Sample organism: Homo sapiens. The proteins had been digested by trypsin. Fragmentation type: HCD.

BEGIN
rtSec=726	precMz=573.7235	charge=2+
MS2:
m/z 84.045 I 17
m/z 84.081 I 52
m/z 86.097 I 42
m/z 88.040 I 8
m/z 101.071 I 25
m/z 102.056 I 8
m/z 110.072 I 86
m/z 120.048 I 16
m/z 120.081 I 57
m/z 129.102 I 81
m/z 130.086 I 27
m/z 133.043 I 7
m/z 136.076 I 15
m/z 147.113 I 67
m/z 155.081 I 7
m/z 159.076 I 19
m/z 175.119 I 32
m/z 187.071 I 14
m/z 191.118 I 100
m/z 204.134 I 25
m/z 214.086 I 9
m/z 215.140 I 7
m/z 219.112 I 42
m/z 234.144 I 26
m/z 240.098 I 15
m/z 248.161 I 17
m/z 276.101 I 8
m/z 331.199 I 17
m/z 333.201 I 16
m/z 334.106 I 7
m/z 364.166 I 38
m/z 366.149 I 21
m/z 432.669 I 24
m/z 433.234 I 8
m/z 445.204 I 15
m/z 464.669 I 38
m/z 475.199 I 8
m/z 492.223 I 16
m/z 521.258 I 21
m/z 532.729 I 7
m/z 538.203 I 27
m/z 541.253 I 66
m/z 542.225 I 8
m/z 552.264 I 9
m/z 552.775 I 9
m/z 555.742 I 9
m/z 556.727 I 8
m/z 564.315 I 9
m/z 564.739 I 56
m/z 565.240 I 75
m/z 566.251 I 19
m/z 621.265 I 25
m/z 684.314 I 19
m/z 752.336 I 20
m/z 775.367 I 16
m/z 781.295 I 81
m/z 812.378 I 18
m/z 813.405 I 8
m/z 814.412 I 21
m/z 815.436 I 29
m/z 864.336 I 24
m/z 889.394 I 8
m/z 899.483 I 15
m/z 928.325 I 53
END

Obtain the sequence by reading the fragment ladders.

With m/z 573.7235 and charge 2+, the precursor has a neutral mass of 1145.432 Da.

y ladder from the C-terminus, baseline water + proton = 19.018:
y1 147.113: +128.095 = K
y2 204.134: +57.021 = G
y3 364.166: +160.032 = C(+57.02)
y4 492.223: +128.057 = Q
y5 621.265: +129.042 = E
y6 781.295: +160.030 = C(+57.02)
y7 928.325: +147.030 = M(+15.99)
Spacing between the final y ion and MH+: 218.11 = a gap that may be A + F (this step gives no order)

b ladder from the N-terminus, baseline proton = 1.007:
b2 219.112: +218.105 = a gap that may be A + F (this step gives no order)
b3 366.149: +147.037 = M(+15.99)

Partial sequence: [gap 218.105]M(ox)C(cam)EQC(cam)GK.

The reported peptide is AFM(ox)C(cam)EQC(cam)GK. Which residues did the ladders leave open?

218.105 Da is AF, whose residues add up to 218.106.
The peptide's calculated mass is 1145.430 Da.

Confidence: 99%
Labelled peaks: 84.045 is imm(E-H2O), 84.081 is imm(K-NH3), 101.071 is imm(Q), 102.056 is imm(E), 120.081 is imm(F), 129.102 is y1-H2O, 130.086 is y1-NH3, 133.043 is imm(C(cam)), 147.113 is y1, 191.118 is a2, 204.134 is y2, 219.112 is b2, 364.166 is y3, 366.149 is b3, 432.669 is y7-CH4SO++, 464.669 is y7++, 475.199 is y4-NH3, 492.223 is y4, 538.203 is y8++, 621.265 is y5, 781.295 is y6, 864.336 is y7-CH4SO, 928.325 is y7